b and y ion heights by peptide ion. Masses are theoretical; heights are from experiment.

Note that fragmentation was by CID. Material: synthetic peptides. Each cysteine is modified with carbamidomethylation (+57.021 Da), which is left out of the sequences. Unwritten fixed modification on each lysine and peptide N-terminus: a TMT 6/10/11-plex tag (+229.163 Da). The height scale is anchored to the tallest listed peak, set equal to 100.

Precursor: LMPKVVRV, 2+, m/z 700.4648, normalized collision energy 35
274.187;3.0% <y2>
343.254;30.0% <b1>
373.256;4.0% <y3>
463.821;5.0% <y6(2+)>
472.324;28.0% <y4>
474.295;35.0% <b2>
514.341;8.0% <b5(2+)>
529.341;10.0% <y7(2+)>
563.875;24.0% <b6(2+)>
571.348;4.0% <b3>
641.925;100.0% <b7(2+)>
829.582;2.0% <y5>
926.635;44.0% <y6>
928.605;25.0% <b4>
1027.674;2.0% <b5>
1057.675;33.0% <y7>
1126.742;6.0% <b6>

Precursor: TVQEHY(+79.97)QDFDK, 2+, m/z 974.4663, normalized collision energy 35
331.218;8.0% <b1>
376.276;100.0% <y1>
412.727;4.0% <b5(2+)>
430.286;21.0% <b2>
491.303;11.0% <y2>
558.345;27.0% <b3>
598.271;2.0% <b7(2+)>
631.276;5.0% <y7(2+)>
638.371;94.0% <y3>
687.387;45.0% <b4>
695.798;1.0% <y8(2+)>
729.319;2.0% <b9(2+)>
753.398;14.0% <y4>
759.827;6.0% <y9(2+)>
786.832;15.0% <b10(2+)>
809.361;12.0% <y10(2+)>
824.446;30.0% <b5>
881.457;19.0% <y5>
1067.476;10.0% <b6>
1124.486;21.0% <y6>
1195.535;8.0% <b7>
1261.545;24.0% <y7>
1310.562;68.0% <b8>
1390.588;3.0% <y8>
1457.630;9.0% <b9>
1572.657;60.0% <b10>
1617.715;6.0% <y10>

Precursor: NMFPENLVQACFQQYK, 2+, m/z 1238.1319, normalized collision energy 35
344.213;4.0% <b1>
376.276;13.0% <y1>
475.254;41.0% <b2>
539.339;18.0% <y2>
622.322;96.0% <b3>
667.398;15.0% <y3>
719.375;2.0% <b4>
795.456;12.0% <y4>
848.417;26.0% <b5>
927.474;6.0% <y13(2+)>
942.525;17.0% <y5>
962.460;34.0% <b6>
1001.009;3.0% <y14(2+)>
1066.529;1.0% <y15(2+)>
1075.544;46.0% <b7>
1102.555;47.0% <y6>
1173.592;71.0% <y7>
1174.613;100.0% <b8>
1301.651;64.0% <y8>
1302.671;58.0% <b9>
1373.708;22.0% <b10>
1400.719;38.0% <y9>
1513.803;16.0% <y10>
1533.739;9.0% <b11>
1627.846;22.0% <y11>
1680.807;8.0% <b12>
1756.889;3.0% <y12>
1808.866;8.0% <b13>
1853.942;85.0% <y13>
1936.925;6.0% <b14>

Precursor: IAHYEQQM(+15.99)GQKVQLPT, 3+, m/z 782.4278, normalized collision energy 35
330.202;2.9% <y3>
486.261;5.9% <b6(2+)>
550.290;11.8% <b7(2+)>
551.350;5.9% <b3>
623.808;17.6% <b8(2+)>
652.319;5.9% <b9(2+)>
687.884;5.9% <y10(2+)>
714.414;5.9% <b4>
716.348;11.8% <b10(2+)>
751.914;8.8% <y11(2+)>
843.456;5.9% <b5>
894.977;23.5% <b11(2+)>
914.587;5.9% <y6>
944.511;35.3% <b12(2+)>
971.515;8.8% <b6>
1008.540;41.2% <b13(2+)>
1065.083;100.0% <b14(2+)>
1099.573;5.9% <b7>

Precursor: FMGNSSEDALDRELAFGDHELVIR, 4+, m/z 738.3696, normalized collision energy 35
288.203;4.0% <y2>
315.203;1.0% <y5(2+)>
362.529;2.0% <y9(3+)>
377.239;7.0% <b1>
383.732;40.0% <y6(2+)>
386.208;1.0% <y10(3+)>
387.271;10.0% <y3>
423.903;3.0% <y11(3+)>
441.246;6.0% <y7(2+)>
500.355;43.0% <y4>
508.279;9.0% <b2>
543.291;2.0% <y9(2+)>
557.293;2.0% <y14(3+)>
565.301;7.0% <b3>
578.809;7.0% <y10(2+)>
594.988;2.0% <y15(3+)>
618.667;2.0% <y16(3+)>
629.398;56.0% <y5>
635.351;3.0% <y11(2+)>
679.344;19.0% <b4>
699.872;5.0% <y12(2+)>
766.457;37.0% <y6>
776.867;10.0% <b12(2+)>
777.923;9.0% <y13(2+)>
796.059;3.0% <y21(3+)>
835.436;15.0% <y14(2+)>
841.388;37.0% <b13(2+)>
853.408;11.0% <b6>
855.402;15.0% <b21(3+)>
858.747;6.0% <y23(3+)>
881.484;8.0% <y7>
891.979;12.0% <y15(2+)>
897.930;20.0% <b14(2+)>
926.120;15.0% <b23(3+)>
927.497;17.0% <y16(2+)>
933.449;79.0% <b15(2+)>
938.505;21.0% <y8>
982.450;11.0% <b7>
985.010;11.0% <y17(2+)>
1006.983;14.0% <b16(2+)>
1035.494;16.0% <b17(2+)>
1049.532;11.0% <y18(2+)>
1085.574;13.0% <y9>
1093.048;100.0% <y19(2+)>
1097.477;30.0% <b8>
1136.564;3.0% <y20(2+)>
1156.611;4.0% <y10>
1161.536;2.0% <b19(2+)>
1168.514;4.0% <b9>
1281.598;1.0% <b10>
1396.625;12.0% <b11>
1398.738;3.0% <y12>

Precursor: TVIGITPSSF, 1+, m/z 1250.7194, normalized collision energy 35
430.286;18.0% <b2>
437.203;4.0% <y4>
538.251;2.0% <y5>
543.370;28.0% <b3>
600.392;50.0% <b4>
713.476;65.0% <b5>
814.524;100.0% <b6>
821.440;5.0% <y8>
998.608;9.0% <b8>
1085.640;14.0% <b9>